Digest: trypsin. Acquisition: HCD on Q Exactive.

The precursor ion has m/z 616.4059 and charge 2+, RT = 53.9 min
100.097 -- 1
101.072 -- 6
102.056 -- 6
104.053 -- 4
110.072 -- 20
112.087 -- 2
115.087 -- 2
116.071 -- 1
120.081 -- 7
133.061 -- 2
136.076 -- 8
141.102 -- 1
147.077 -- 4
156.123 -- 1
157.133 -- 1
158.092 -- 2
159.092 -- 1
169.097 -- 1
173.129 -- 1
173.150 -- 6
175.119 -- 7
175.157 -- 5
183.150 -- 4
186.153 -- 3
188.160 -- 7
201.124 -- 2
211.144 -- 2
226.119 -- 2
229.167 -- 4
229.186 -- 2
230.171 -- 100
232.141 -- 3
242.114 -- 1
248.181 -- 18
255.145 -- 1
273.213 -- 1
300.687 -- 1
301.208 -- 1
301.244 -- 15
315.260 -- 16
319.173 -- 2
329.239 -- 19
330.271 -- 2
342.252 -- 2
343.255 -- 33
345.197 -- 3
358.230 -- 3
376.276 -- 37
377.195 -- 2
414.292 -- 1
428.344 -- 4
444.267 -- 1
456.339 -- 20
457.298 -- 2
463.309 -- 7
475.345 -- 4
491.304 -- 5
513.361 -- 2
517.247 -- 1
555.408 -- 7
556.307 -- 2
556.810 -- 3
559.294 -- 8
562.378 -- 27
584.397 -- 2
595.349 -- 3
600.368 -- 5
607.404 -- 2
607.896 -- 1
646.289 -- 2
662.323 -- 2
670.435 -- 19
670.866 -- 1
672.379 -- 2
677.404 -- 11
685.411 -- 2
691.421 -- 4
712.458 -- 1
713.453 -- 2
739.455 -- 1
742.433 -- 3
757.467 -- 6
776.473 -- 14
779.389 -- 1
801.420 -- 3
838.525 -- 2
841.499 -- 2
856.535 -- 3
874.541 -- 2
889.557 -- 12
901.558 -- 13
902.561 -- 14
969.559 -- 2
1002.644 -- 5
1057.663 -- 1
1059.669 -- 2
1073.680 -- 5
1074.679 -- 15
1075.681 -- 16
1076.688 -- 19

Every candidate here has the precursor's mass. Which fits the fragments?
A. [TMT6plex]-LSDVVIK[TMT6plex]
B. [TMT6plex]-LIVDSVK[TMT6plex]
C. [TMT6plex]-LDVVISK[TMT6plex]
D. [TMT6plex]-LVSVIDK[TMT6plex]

B: [TMT6plex]-LIVDSVK[TMT6plex].

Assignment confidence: 0.99
Peaks accounted for: 230.171: whole tag, 315.260: a1+, 343.255: b1+, 376.276: y1+, 428.344: a2+, 456.339: b2+, 475.345: y2+, 555.408: b3+, 562.378: y3+, 607.404: prec-H2O++, 607.896: prec-NH3++, 670.435: b4+, 677.404: y4+, 739.455: b5-H2O+, 757.467: b5+, 776.473: y5+, 838.525: b6-H2O+, 856.535: b6+, 889.557: y6+